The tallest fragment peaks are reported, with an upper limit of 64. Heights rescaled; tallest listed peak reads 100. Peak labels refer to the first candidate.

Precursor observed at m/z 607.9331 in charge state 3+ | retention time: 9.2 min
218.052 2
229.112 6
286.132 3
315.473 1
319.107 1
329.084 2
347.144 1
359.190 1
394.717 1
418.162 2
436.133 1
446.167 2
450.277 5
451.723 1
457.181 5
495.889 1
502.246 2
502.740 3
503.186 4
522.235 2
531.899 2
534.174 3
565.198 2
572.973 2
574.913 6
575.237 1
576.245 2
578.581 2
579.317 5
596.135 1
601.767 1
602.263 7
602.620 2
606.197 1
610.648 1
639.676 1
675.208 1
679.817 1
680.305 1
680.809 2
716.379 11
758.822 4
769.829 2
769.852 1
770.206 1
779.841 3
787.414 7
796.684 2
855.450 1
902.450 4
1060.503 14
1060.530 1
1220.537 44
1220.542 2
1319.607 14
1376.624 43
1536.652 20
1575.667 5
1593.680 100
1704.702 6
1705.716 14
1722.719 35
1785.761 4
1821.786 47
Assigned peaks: {"b2": 229.112, "b3": 286.132, "int(C[Carbamidomethyl]GT)": 319.107, "b4": 446.167, "y3": 450.277, "y7++": 451.723, "y8++": 502.246, "b5": 503.186, "y9-NH3++": 522.235, "y14+++": 531.899, "y15+++": 574.913, "y4": 579.317, "y10-H2O++": 601.767, "b6": 602.263, "y12-H2O++": 679.817, "y12-NH3++": 680.305, "y12-NH3++ M+1": 680.809, "y5": 716.379, "y6": 787.414, "y7": 902.450, "y9": 1060.503, "y10": 1220.542, "y11": 1319.607, "y12": 1376.624, "y13": 1536.652, "y14-H2O": 1575.667, "y14": 1593.680, "y15-H2O": 1704.702, "y15-NH3": 1705.716, "y15": 1722.719, "parent": 1821.786}
Interpretation: VEGC[Carbamidomethyl]GVC[Carbamidomethyl]GTDAHEFKR (0.99)
Modified residues: carbamidomethylation on C4 and carbamidomethylation on C7; Chemical formula: C74H116N24O26S2; Mass error: -8.7 ppm; Intensity explained: 78%; Bond coverage: 13 of 15; Order taken from the database: F14-R16

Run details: Proteins were proteolysed with trypsin.